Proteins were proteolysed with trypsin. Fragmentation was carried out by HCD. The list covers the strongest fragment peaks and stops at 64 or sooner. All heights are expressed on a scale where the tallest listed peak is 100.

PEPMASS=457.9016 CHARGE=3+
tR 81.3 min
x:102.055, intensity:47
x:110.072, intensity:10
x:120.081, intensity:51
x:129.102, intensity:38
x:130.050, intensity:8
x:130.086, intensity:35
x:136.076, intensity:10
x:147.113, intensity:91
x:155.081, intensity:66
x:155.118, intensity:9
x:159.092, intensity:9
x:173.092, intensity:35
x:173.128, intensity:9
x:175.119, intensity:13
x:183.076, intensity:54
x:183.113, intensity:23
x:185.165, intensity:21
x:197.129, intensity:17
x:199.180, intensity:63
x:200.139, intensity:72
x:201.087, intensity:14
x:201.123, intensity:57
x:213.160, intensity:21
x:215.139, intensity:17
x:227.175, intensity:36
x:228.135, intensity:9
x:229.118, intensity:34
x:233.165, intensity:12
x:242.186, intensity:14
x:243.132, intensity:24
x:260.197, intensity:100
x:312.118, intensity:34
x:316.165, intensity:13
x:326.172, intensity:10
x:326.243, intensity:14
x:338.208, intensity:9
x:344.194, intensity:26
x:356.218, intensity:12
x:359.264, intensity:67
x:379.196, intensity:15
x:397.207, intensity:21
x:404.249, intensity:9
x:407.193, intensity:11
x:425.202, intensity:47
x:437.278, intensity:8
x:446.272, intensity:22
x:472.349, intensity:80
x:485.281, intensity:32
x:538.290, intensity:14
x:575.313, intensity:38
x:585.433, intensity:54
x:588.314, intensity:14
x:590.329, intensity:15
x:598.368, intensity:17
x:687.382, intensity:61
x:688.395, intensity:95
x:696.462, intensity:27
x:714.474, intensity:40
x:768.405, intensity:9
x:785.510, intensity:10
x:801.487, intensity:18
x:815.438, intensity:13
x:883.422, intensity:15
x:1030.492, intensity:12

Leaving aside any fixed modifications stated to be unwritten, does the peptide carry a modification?
No, nothing to report.

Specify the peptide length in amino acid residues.
Peptide length = 12 residues.

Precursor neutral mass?
1370.683 Da, where the mass equals 3 times (m/z − 1.00728).

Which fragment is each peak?
imm(H)	110.07
imm(F)	120.08
y1-18	129.10
y1-17	130.09
y1	147.11
a2	201.12
b2	229.12
y2-18	242.19
y2	260.20
y7	768.41
y8	883.42
y9	1030.49

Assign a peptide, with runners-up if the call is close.
LDIFDDNAAHLK [0.99]

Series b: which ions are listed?
b2.

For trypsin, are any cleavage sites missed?
Zero.